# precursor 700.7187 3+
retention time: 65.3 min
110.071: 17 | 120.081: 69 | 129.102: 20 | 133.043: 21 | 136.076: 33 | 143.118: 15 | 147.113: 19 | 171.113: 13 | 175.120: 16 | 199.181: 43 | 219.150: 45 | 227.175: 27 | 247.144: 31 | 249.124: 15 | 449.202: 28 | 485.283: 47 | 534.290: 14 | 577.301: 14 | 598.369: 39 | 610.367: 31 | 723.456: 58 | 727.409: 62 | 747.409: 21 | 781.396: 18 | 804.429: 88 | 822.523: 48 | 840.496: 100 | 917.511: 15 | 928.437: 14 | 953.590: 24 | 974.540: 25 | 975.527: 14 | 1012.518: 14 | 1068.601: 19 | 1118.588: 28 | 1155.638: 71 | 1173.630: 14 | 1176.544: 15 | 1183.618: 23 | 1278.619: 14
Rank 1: VRPTVGIVC[Carbamidomethyl]GSGLGGLADMLK
Match probability: 99%
Calculated mass: 2099.1231 Da
Mass error: +5.3 ppm
Assignments:
mz,ion
147.113,y1 +K
577.301,y5
747.409,y7 +GL
804.429,y8 +G
917.511,y9 +L
974.540,y10 +G
1118.588,y12 +GS
1278.619,y13 +C[Carbamidomethyl]
610.367,b6
723.456,b7 +I
822.523,b8 +V
1183.618,b12
129.102,y1-18
120.081,b2-17^2+
1155.638,a12
133.043,Imm-C(cam)

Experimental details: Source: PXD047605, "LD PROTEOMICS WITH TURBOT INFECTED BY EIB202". The sample was prepared from Scophthalmus maximus. Conditions of this sample: material: liver lipid droplets; time: 48 hours post-injection; treatment: PBS injection (control). The sample was digested using trypsin. MS/MS on Q Exactive HF, fragmentation by HCD.